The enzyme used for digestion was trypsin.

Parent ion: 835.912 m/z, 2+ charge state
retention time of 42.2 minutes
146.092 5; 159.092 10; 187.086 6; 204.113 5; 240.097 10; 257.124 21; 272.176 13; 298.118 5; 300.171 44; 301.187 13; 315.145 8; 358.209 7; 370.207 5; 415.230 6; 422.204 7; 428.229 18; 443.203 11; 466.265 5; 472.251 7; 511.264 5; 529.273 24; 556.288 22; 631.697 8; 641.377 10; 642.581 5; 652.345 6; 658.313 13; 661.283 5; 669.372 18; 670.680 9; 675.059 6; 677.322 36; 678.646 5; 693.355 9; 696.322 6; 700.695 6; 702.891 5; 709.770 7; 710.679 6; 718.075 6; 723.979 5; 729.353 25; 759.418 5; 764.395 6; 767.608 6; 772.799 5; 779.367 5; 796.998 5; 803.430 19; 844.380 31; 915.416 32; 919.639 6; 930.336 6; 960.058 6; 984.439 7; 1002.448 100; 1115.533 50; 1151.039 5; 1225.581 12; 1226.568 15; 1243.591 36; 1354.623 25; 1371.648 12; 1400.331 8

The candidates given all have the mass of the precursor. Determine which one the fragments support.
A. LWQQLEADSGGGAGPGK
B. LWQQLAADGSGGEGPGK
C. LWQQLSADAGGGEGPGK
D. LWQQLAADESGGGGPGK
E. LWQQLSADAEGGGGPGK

Pick E, LWQQLSADAEGGGGPGK.

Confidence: high
Ion assignments: 159.092 (imm W), 257.124 (internal-QQ), 272.176 (a2), 300.171 (b2), 301.187 (y3), 315.145 (internal-WQ), 358.209 (y4), 370.207 (internal-QQL), 415.230 (y5), 428.229 (b3), 443.203 (internal-WQQ), 472.251 (y6), 529.273 (y7), 556.288 (b4), 641.377 (a5), 652.345 (b5-NH3), 658.313 (y8), 669.372 (b5), 677.322 (y15-H2O 2+), 729.353 (y9), 779.367 (y16 2+), 844.380 (y10), 915.416 (y11), 984.439 (y12-H2O), 1002.448 (y12), 1115.533 (y13), 1225.581 (y14-H2O), 1226.568 (y14-NH3), 1243.591 (y14), 1354.623 (y15-NH3), 1371.648 (y15)